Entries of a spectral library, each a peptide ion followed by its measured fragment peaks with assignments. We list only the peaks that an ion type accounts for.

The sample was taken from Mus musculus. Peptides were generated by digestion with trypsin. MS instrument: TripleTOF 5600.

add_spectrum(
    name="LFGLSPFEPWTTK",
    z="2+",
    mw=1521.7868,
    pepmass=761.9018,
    peak_list=[
    (233.163, 35, "a2"),
    (261.158, 23, "b2"),
    (284.138, 7, "int PW"),
    (318.180, 55, "b3"),
    (349.205, 9, "y3"),
    (385.186, 4, "int PWT"),
    (403.268, 18, "a4"),
    (431.266, 18, "b4"),
    (500.292, 11, "b5-H2O"),
    (518.296, 21, "b5"),
    (614.334, 7, "y5-H2O"),
    (632.343, 57, "y5"),
    (743.382, 4, "y6-H2O"),
    (891.471, 6, "b8"),
    (908.460, 3, "y7"),
    (1005.506, 100, "y8"),
    (1092.532, 81, "y9"),
    (1262.654, 29, "y11"),
    (1522.797, 31, "precursor")
]
)
Estimated confidence: 0.99

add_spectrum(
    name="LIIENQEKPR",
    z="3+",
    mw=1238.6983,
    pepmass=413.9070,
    peak_list=[
    (199.180, 17, "a2"),
    (227.176, 43, "b2"),
    (255.146, 25, "y2-NH3"),
    (272.171, 100, "y2"),
    (400.272, 22, "y3"),
    (529.300, 20, "y4"),
    (640.334, 27, "y5-NH3"),
    (754.394, 32, "y6-NH3"),
    (771.399, 20, "y6"),
    (900.460, 18, "y7")
]
)
Estimated confidence: 0.99

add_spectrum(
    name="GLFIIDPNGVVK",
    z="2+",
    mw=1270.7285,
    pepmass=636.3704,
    peak_list=[
    (120.081, 33, "immonium F"),
    (143.118, 6, "a2"),
    (147.113, 3, "y1"),
    (171.113, 6, "b2"),
    (212.103, 4, "int PN"),
    (233.165, 19, "int LF-CO"),
    (246.182, 5, "y2"),
    (261.160, 10, "int LF"),
    (269.125, 9, "int PNG"),
    (318.181, 53, "b3"),
    (368.194, 9, "int PNGV"),
    (384.154, 4, "int DPNG"),
    (402.272, 5, "y4"),
    (403.271, 11, "a4"),
    (431.267, 28, "b4"),
    (467.261, 5, "int PNGVV"),
    (516.356, 5, "a5"),
    (544.348, 15, "b5"),
    (596.342, 5, "y6-NH3"),
    (613.366, 92, "y6"),
    (659.383, 6, "b6"),
    (728.393, 58, "y7"),
    (841.477, 100, "y8"),
    (954.563, 36, "y9"),
    (1101.631, 9, "y10"),
    (1271.737, 31, "precursor")
]
)
Estimated confidence: 0.99

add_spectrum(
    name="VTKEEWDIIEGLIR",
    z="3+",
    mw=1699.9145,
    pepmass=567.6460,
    peak_list=[
    (159.091, 4, "immonium W"),
    (175.119, 3, "y1"),
    (230.151, 4, "int TK"),
    (271.176, 9, "y2-NH3"),
    (288.205, 7, "y2"),
    (300.156, 8, "int IEG"),
    (401.288, 5, "y3"),
    (415.197, 3, "int WDI"),
    (441.277, 3, "y4-NH3"),
    (458.262, 3, "b4"),
    (458.310, 63, "y4"),
    (569.291, 3, "b5-H2O"),
    (569.338, 5, "y5-H2O"),
    (587.354, 100, "y5"),
    (700.438, 52, "y6"),
    (888.406, 28, "b7"),
    (928.547, 3, "y8"),
    (973.497, 3, "a8"),
    (1001.488, 23, "b8")
]
)
Estimated confidence: 0.99

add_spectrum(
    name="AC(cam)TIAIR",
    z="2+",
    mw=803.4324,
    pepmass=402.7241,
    peak_list=[
    (112.087, 5, "immonium R-NH3"),
    (158.095, 6, "y1-NH3"),
    (175.120, 14, "y1"),
    (185.128, 6, "int IA"),
    (187.145, 13, "int TI-CO"),
    (204.080, 7, "a2"),
    (215.140, 22, "int TI"),
    (232.078, 25, "b2"),
    (262.087, 5, "int C(cam)T"),
    (271.180, 22, "y2-NH3"),
    (286.176, 10, "int TIA"),
    (288.209, 10, "y2"),
    (315.119, 5, "b3-H2O"),
    (333.124, 6, "b3"),
    (342.214, 19, "y3-NH3"),
    (359.242, 51, "y3"),
    (455.301, 4, "y4-NH3"),
    (472.332, 31, "y4"),
    (555.359, 3, "y5-H2O"),
    (573.376, 100, "y5"),
    (733.403, 8, "y6")
]
)
Estimated confidence: 0.99